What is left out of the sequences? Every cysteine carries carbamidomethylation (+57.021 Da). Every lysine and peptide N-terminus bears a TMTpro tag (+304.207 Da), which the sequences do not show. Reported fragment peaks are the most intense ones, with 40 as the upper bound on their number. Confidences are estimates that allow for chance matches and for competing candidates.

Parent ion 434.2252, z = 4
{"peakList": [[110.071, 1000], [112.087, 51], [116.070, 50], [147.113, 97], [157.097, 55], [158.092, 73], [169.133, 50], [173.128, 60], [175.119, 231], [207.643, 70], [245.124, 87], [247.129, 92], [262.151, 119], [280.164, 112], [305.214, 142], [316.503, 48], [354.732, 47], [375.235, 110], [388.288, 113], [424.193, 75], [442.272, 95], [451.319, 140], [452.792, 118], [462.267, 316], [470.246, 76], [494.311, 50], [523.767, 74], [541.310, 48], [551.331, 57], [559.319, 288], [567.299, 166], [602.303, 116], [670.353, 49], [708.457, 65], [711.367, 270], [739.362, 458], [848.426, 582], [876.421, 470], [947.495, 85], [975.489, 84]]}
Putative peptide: HCHHVAEPSLSR
Certainty: 99%
Molecular formula: C67[13C]7H117N23[15N]2O21S
Precursor error: -2.0 ppm
Explained intensity: 77%
Cleavages seen: 11 of 11
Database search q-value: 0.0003
Source protein: F-box/LRR-repeat protein 15 (Fbxl15, D4ABB4)
Peak labels: 175.119 = y1 +R; 262.151 = y2 +S; 375.235 = y3 +L; 462.267 = y4 +S; 559.319 = y5 +P; 280.164 = y5^2; 442.272 = b1 +H; 602.303 = b2 +C; 739.362 = b3 +H; 876.421 = b4 +H; 975.489 = b5 +V; 523.767 = b6^2 +A; 158.092 = y1-17; 245.124 = y2-17; 541.310 = y5-18; 670.353 = y6-18; 711.367 = a3; 848.426 = a4; 947.495 = a5; 110.071 = H immonium; 112.087 = R-17 immonium; 305.214 = tag ion

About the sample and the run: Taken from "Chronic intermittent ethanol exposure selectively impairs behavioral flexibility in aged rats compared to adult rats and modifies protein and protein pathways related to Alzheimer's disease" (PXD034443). This one is from Rattus norvegicus. Conditions of this sample: material: hippocampus; time: young adult (8 weeks old at start); extract: phosphopeptide enrichment; tmt mix: ethanol gavage and water gavage rats; fraction: 3. Protease used: trypsin. Acquired on Q Exactive HF.